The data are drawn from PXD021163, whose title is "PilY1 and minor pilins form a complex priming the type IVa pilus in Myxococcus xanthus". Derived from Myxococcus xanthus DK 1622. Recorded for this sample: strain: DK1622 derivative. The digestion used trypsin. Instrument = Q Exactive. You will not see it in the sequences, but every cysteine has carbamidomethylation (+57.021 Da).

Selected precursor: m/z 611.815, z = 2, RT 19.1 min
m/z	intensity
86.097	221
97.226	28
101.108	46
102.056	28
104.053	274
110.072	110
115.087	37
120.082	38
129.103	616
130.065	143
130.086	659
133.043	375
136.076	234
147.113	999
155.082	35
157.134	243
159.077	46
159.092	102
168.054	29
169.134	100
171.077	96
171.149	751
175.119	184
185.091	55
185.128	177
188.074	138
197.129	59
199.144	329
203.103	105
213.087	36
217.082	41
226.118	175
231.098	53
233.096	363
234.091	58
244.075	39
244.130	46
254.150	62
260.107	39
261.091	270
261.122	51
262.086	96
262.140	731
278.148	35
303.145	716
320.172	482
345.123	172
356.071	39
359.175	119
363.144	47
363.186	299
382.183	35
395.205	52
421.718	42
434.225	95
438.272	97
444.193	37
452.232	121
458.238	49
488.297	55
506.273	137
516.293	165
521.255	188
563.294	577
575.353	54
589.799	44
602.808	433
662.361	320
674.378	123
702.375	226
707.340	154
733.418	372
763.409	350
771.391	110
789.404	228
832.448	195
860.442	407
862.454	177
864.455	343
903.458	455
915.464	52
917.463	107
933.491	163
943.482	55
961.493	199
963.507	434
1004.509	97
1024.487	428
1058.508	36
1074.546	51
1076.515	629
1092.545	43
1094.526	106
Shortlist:
#1 YRPVWSATDK: 0.99
PTMs: none
Theoretical neutral mass: 1221.6142 Da
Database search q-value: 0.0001
From protein: Uncharacterized protein (MXAN_4157, Q1D4U1)
Position in protein: 156-165
Organism: Myxococcus xanthus
Peak identities: imm. K 101.108 | y1-H2O 129.103 | y1-NH3 130.086 | imm. Y 136.076 | y1 147.113 | int SA 159.077 | imm. W 159.092 | int PV-CO 169.134 | int PV 197.129 | int TD 217.082 | y2-H2O 244.130 | y2 262.140 | b2-NH3 303.145 | b2 320.172 | y3 363.186 | b6++ 395.205 | b7-H2O++ 421.718 | y4 434.225 | y8++ 452.232 | a4 488.297 | b4 516.293 | y5 521.255 | precursor-H2O++ 602.808 | a5 674.378 | b5 702.375 | y6 707.340 | b6-H2O 771.391 | b6 789.404 | a7 832.448 | b7 860.442 | y8 903.458 | a8 933.491 | b8-H2O 943.482 | b8 961.493 | b9-H2O 1058.508 | b9 1076.515